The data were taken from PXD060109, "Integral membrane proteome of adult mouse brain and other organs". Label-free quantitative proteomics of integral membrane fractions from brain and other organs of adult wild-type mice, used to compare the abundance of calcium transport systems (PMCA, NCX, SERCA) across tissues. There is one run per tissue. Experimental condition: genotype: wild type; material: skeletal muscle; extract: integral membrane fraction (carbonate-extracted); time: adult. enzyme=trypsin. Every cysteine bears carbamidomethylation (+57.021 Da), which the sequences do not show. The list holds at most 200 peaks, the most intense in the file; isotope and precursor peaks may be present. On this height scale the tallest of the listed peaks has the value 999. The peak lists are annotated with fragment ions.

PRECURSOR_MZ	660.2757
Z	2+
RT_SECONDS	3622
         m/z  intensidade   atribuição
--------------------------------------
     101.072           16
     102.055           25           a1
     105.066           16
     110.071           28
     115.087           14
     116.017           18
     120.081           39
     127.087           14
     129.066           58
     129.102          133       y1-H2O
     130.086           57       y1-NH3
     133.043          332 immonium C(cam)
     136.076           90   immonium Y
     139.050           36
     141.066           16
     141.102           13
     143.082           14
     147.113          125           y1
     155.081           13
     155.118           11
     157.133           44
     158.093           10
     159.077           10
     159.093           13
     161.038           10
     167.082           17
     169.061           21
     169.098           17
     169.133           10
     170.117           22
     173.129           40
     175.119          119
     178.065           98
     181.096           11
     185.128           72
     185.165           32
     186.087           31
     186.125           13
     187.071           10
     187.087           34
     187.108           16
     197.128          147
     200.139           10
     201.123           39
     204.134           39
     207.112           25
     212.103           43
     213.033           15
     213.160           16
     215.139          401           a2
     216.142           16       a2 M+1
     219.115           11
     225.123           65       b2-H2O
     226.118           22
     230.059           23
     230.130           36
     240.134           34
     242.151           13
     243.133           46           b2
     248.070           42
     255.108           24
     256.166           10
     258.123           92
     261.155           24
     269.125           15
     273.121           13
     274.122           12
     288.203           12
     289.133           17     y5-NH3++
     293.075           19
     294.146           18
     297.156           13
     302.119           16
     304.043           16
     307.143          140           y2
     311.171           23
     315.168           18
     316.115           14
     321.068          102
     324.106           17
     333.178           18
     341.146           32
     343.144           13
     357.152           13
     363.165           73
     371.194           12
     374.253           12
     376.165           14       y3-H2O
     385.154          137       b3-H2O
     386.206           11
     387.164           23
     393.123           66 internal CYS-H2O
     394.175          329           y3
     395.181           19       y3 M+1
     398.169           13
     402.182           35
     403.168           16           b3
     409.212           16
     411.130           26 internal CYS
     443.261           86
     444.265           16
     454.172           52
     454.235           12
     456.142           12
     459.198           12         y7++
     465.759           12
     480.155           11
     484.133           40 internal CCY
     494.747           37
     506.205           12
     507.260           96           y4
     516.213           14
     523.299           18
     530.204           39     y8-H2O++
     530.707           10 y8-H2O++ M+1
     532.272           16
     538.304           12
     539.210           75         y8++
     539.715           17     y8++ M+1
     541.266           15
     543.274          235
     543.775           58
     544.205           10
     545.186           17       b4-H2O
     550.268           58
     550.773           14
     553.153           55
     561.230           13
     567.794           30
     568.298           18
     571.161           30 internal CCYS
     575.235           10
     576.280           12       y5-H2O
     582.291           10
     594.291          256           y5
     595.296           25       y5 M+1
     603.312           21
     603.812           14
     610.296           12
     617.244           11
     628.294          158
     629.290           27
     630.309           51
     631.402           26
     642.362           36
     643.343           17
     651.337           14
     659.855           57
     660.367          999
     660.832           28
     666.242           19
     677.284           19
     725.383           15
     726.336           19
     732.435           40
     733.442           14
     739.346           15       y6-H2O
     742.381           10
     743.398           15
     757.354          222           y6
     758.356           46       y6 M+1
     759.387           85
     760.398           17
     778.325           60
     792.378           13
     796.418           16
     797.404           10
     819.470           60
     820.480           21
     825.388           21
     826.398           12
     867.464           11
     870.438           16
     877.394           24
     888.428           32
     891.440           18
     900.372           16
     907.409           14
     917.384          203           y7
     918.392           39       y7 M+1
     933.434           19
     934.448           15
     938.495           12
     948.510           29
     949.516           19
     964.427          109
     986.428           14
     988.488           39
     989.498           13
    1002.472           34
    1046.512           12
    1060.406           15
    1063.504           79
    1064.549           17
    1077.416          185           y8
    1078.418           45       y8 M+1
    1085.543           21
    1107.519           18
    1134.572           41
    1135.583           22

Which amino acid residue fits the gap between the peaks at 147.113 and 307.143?
The two peaks differ by 160.030; this matches cysteine (C) with carbamidomethylation, residue mass 160.031.

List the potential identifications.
{"EICCYSISCK": "secure, 99%"}